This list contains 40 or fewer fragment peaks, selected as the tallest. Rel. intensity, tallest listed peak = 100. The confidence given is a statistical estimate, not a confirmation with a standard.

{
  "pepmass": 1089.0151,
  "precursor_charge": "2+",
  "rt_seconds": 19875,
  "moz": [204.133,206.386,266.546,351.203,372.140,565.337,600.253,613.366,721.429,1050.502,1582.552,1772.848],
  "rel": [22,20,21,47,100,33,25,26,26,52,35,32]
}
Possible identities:
#1 (ac)-AEEVEKAQEAPDTGDTIFGK 0.90
Modifications: acetylation on the N-terminus
Molecular formula: C93H145N23O37
Calculated monoisotopic mass: 2176.0172 Da
Explained intensity: 64%
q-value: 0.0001
Stretches of unproven order: A1-E3, V4-E5, K6-A10, P11-D15, T16-I17, G19-K20
Marked peaks:
204.133 y2+
351.203 y3+
372.140 b3+
565.337 y5+
600.253 b5+
1050.502 y10+

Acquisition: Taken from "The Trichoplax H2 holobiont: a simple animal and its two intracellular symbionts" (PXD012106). Derived from Trichoplax sp. H2. Conditions of this sample: material: whole animals. For digestion, trypsin was used. Tandem mass spectra were obtained on Q Exactive by means of HCD fragmentation.